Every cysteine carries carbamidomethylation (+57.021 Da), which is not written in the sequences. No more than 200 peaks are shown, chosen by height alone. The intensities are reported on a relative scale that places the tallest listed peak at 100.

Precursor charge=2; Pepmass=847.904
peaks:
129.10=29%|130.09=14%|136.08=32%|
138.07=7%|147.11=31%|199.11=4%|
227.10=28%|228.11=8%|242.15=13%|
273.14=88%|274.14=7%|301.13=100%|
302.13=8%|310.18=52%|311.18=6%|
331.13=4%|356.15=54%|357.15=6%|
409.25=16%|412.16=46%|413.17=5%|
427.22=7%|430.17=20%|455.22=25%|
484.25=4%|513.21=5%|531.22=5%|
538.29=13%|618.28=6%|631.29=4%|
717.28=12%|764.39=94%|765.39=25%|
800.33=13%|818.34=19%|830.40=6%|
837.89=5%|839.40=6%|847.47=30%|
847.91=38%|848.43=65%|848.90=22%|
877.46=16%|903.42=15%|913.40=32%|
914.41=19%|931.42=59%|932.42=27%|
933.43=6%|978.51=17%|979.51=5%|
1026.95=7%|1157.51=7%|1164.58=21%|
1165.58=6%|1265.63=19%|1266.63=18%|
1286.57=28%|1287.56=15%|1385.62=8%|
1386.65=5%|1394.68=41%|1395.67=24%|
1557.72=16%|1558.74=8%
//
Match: HYETGETLPEEVYK, 99%
Formula: C76H111N17O27
Calculated monoisotopic mass: 1693.7835 Da
Intensity explained: 85%
Cleavages seen: 11 of 13
Precursor neutral mass: 1693.793 Da
Stretches of unproven order: G5-E6, P9-E10
Peak identities: y1-H2O = 129.10, y1-NH3 = 130.09, immonium Y = 136.08, y1 = 147.11, internal-PE-CO = 199.11, internal-PE = 227.10, a2 = 273.14, a2+i = 274.14, b2 = 301.13, b2+i = 302.13, y2 = 310.18, internal-PEE = 356.15, internal-PEE+i = 357.15, y3 = 409.25, b3-H2O = 412.16, b3-H2O+i = 413.17, b3 = 430.17, internal-PEEV = 455.22, b4-H2O = 513.21, b4 = 531.22, y4 = 538.29, internal-PEEVY = 618.28, b6 = 717.28, y6 = 764.39, y6+i = 765.39, b7-H2O = 800.33, b7 = 818.34, p-NH3(2+) = 839.40, p(2+) = 847.91, y7 = 877.46, a8 = 903.42, b8-H2O = 913.40, b8-H2O+i = 914.41, b8 = 931.42, b8+i = 932.42, b8+2i = 933.43, y8 = 978.51, y8+i = 979.51, b10 = 1157.51, y10 = 1164.58, y10+i = 1165.58, y11 = 1265.63, y11+i = 1266.63, b11 = 1286.57, b12 = 1385.62, y12 = 1394.68, y12+i = 1395.67, y13 = 1557.72

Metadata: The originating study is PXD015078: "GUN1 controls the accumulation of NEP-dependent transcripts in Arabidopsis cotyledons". Organism(s): Arabidopsis thaliana. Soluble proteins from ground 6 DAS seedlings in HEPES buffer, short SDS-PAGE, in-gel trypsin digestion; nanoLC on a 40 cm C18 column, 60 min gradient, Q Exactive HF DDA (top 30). Conditions of this sample: strain: Col-0; genotype: wild type; material: seedlings (cotyledons); treatment: lincomycin; time: 6 days after sowing; extract: soluble protein fraction. The protease here was trypsin.